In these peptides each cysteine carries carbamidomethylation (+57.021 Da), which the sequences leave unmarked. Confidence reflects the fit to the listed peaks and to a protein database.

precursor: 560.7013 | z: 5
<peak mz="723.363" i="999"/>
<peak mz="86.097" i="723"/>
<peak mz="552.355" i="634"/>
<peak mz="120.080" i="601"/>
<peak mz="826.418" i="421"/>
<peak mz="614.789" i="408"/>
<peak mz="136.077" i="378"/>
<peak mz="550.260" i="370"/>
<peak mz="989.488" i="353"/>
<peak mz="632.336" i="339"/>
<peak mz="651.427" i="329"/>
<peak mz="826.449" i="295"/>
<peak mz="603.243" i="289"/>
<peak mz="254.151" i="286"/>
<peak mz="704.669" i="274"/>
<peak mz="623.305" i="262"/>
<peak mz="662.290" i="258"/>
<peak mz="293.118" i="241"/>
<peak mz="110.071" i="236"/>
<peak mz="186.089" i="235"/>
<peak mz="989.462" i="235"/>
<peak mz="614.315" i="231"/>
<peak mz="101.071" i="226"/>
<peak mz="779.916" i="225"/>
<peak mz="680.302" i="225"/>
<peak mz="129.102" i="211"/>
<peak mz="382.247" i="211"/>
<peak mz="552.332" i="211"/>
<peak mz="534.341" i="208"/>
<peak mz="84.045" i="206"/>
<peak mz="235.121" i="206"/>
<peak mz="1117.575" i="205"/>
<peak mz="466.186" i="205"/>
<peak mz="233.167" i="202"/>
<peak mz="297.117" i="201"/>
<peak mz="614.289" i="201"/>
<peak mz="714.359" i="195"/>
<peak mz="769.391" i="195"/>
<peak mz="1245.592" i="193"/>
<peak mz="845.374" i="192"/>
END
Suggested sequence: GLKPGVVYEGQLISIQQYGHQEVTR (confidence 0.90)
PTMs: none
Theoretical neutral mass: 2798.4715 Da
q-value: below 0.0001
Protein's organism: Homo sapiens
Observed mass: 2798.470 Da
Labelled peaks: 84.05 (immonium E-H2O), 86.10 (immonium L/I), 101.07 (immonium Q), 110.07 (immonium H), 136.08 (immonium Y), 186.09 (internal-GQ), 254.15 (internal-PGV), 382.25 (internal-KPGV), 534.34 (b6-H2O), 550.26 (y9-H2O^2+), 552.36 (b6), 614.29 (y10-H2O^2+), 614.32 (y5-H2O), 614.79 (y10-NH3^2+), 623.31 (y10^2+), 632.34 (y5), 651.43 (b7), 714.36 (y12-H2O^2+), 723.36 (y12^2+), 769.39 (y6), 779.92 (y13^2+), 826.42 (y7), 989.49 (y8), 1245.59 (y10)

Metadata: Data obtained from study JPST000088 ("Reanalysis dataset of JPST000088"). Source organism: Homo sapiens. The sample was digested using trypsin. Mass spectrometer used: TripleTOF 5600.